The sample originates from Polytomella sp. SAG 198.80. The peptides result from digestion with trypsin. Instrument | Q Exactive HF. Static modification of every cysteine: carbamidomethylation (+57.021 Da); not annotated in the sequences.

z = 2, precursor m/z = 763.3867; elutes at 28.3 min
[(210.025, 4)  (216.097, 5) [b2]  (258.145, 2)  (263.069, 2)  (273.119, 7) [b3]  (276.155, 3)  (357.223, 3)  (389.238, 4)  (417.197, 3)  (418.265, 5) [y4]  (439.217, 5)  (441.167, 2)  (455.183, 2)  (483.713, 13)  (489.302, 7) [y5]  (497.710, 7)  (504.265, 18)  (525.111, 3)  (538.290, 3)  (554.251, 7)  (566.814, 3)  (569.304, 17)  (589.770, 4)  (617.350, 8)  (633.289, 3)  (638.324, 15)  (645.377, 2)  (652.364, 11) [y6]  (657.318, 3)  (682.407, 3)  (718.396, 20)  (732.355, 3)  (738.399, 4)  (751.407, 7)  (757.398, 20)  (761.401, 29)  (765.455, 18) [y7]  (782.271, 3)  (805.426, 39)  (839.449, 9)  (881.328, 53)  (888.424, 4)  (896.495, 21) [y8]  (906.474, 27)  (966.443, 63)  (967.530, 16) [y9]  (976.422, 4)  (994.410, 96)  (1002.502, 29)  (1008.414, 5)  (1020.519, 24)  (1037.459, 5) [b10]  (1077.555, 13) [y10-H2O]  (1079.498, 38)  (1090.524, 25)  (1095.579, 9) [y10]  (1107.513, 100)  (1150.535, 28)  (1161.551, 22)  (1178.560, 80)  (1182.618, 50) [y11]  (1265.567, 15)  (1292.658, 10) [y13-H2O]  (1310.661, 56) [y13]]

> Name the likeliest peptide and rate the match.
1) SQGASQAMLYATGLK (0.99)

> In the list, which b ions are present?
b2, b3 and b10.

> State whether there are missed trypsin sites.
None present.

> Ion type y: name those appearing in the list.
y4, y5, y6, y7, y8, y9, y10, y11 and y13.